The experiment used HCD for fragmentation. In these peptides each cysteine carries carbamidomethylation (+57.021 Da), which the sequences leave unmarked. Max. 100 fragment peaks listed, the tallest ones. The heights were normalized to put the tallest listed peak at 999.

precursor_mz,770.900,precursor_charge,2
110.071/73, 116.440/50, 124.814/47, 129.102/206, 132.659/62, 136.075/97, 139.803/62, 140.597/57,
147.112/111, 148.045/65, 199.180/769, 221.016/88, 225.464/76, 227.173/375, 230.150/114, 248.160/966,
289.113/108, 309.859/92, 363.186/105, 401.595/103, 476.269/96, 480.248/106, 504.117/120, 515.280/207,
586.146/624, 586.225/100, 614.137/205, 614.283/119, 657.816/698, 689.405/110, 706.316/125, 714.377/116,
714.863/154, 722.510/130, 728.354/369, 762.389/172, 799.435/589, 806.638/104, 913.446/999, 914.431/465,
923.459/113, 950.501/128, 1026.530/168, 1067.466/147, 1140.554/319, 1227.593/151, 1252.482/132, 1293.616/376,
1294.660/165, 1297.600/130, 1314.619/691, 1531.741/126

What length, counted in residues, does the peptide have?
Residues: 14.

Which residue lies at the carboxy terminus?
Lysine (K).

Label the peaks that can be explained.
y1 at 147.112; y2 at 248.160; y3 at 363.186; y4 at 476.269; y6 at 728.354; y10 at 1140.554; y11 at 1227.593; y12 at 1314.619; y12²⁺ at 657.816; b2 at 227.173; b5 at 515.280; b9 at 950.501; y1-H2O at 129.102; y2-H2O at 230.150; y12-NH3 at 1297.600; a2 at 199.180; p-NH3²⁺ at 762.389; int(SSN) at 289.113; imm(H) at 110.071

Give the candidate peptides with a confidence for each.
ILSSNIGQHDLDTK (0.99)

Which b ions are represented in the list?
b2, b5 and b9.